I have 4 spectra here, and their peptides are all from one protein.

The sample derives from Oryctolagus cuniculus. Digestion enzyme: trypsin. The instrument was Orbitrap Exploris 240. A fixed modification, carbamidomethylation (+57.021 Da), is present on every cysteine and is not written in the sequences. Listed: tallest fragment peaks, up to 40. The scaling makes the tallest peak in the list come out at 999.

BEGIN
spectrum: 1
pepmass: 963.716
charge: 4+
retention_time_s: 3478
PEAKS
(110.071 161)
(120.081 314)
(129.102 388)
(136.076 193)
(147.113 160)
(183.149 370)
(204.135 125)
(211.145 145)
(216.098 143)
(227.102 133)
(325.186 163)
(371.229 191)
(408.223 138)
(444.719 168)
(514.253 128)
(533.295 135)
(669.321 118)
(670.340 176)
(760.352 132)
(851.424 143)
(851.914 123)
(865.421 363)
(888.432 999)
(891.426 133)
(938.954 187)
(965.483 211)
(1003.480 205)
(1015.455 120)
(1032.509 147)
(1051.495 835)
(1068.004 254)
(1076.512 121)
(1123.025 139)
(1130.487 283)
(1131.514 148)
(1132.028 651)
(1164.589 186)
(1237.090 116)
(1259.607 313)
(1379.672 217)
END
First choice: RYGHGVSEEDKGFGPIFEEQPINTIYPEESLEGK
Certainty: secure
Interpreted peaks:
110.07,immonium H
120.08,immonium F
129.10,y1-H2O
136.08,immonium Y
147.11,y1
183.15,PI-CO internal
204.14,y2
211.15,PI internal
216.10,NT internal
227.10,PE internal
325.19,PIN internal
444.72,y8 2+
514.25,b4
533.30,y5
669.32,b18 3+
670.34,b6
760.35,b14 2+
865.42,b16 2+
888.43,y8
938.95,b17 2+
1003.48,b18 2+
1015.46,b9
1032.51,y27 3+
1051.50,y9
1068.00,b19 2+
1123.03,b20-H2O 2+
1130.49,b10
1132.03,b20 2+
1164.59,y10
1237.09,b22 2+
1379.67,y12

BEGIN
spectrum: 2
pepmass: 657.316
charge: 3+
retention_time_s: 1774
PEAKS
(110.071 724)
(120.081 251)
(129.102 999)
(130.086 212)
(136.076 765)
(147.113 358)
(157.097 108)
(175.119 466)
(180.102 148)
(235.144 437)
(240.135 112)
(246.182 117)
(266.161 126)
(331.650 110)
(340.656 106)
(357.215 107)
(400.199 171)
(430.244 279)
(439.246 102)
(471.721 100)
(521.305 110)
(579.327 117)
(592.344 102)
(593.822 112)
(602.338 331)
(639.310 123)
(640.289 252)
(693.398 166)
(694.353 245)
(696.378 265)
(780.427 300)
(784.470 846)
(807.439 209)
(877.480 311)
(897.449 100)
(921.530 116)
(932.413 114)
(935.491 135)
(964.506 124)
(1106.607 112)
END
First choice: YVHKDESM[+15.9949]SPSTAFQVK
Certainty: secure
Interpreted peaks:
110.07,immonium H
120.08,immonium F
129.10,y1-H2O
130.09,y1-NH3
136.08,immonium Y
147.11,y1
235.14,a2
246.18,y2
266.16,HK internal
357.22,y3-NH3
400.20,b3
430.24,y8-H2O 2+
439.25,y8 2+
521.31,y4
592.34,y5
693.40,y6
780.43,y7
877.48,y8
964.51,y9

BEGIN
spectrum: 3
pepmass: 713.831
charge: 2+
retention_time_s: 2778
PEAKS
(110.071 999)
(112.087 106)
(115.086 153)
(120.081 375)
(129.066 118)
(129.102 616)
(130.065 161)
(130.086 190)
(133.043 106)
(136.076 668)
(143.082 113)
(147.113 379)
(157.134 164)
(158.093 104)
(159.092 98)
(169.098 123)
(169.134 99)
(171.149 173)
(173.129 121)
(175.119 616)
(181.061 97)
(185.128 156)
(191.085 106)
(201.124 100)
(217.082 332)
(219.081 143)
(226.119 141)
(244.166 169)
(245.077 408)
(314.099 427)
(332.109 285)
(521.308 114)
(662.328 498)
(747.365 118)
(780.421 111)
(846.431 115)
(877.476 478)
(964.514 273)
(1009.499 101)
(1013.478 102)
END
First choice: DESMSPSTAFQVK
Certainty: secure
Interpreted peaks:
120.08,immonium F
129.10,y1-H2O
130.09,y1-NH3
147.11,y1
217.08,a2
245.08,b2
314.10,b3-H2O
332.11,b3
521.31,y4
780.42,y7
877.48,y8
964.51,y9

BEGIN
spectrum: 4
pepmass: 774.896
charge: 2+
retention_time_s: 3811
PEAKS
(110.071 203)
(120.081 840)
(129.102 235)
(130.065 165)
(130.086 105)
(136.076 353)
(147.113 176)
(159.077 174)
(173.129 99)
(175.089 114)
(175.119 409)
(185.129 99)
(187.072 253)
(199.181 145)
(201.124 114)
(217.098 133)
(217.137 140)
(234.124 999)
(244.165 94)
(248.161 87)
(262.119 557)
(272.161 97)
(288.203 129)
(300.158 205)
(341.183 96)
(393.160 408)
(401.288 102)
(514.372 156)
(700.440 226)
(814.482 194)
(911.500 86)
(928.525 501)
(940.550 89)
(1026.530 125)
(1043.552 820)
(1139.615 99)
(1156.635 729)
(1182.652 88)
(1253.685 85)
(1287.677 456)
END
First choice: NFMLDNNGELLIR
Certainty: secure
Interpreted peaks:
120.08,immonium F
159.08,GE-CO internal
175.12,y1
187.07,GE internal
234.12,a2
262.12,b2
288.20,y2
300.16,GEL internal
393.16,b3
401.29,y3
514.37,y4
700.44,y6
814.48,y7
911.50,y8-NH3
928.53,y8
1026.53,y9-NH3
1043.55,y9
1139.62,y10-NH3
1156.64,y10
1287.68,y11

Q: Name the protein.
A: Contactin-1 (CNTN1, G1SX46).

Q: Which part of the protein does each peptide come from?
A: RYGHGVSEEDKGFGPIFEEQPINTIYPEESLEGK (27-60), NFMLDNNGELLIR (559-571), YVHKDESMSPSTAFQVK (767-783), DESMSPSTAFQVK (771-783).

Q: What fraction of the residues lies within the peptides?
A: Residue count: 64 covered of 1018 total (6%).